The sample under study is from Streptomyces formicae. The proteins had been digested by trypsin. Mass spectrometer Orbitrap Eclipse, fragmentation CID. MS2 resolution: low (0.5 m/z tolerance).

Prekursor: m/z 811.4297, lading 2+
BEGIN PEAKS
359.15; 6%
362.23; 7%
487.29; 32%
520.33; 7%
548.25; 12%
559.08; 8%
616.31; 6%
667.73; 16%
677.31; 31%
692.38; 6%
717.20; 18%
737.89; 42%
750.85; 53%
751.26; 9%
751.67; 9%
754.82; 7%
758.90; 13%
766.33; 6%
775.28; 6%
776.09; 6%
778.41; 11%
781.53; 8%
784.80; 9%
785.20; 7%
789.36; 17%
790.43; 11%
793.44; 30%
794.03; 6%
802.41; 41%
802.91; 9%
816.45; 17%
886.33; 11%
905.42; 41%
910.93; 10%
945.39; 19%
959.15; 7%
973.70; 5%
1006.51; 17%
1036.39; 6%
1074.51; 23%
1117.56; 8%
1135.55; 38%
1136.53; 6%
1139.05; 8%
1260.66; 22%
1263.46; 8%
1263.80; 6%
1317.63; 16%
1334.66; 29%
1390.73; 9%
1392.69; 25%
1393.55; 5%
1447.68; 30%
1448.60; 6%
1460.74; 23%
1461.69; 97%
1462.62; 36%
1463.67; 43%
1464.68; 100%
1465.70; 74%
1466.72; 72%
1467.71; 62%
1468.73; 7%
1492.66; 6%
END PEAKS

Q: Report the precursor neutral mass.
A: Mass (neutral) 1620.845 Da, computed as (m/z − 1.00728) × 2.

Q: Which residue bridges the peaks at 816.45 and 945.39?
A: The step is 128.94; glutamate (E) has residue mass 129.04 and matches it.

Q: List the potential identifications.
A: [TMTpro]-GWEEVTEQAIR (very high)

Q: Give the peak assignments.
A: 905.42 -> b5, 802.41 -> prec-H2O 2+, 1135.55 -> b7, 487.29 -> y4, 677.31 -> b3, 1447.68 -> b10, 1334.66 -> b9, 1074.51 -> y9, 1260.66 -> y10, 945.39 -> y8, 816.45 -> y7, 1006.51 -> b6, 789.36 -> b4-NH3, 1317.63 -> b9-NH3, 548.25 -> b2, 778.41 -> a4, 1263.46 -> b8, 1117.56 -> b7-H2O, 362.23 -> b1, 520.33 -> a2, 1136.53 -> b7 M+1, 1448.60 -> b10 M+1, 616.31 -> y5

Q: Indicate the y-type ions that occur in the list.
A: y4, y5, y7, y8, y9 and y10.

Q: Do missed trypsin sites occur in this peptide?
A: There are none.

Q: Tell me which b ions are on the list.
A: b1, b2, b3, b5, b6, b7, b8, b9 and b10.

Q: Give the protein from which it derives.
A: Uracil-DNA glycosylase (ung, A0A291Q3C2), residues 144 to 154.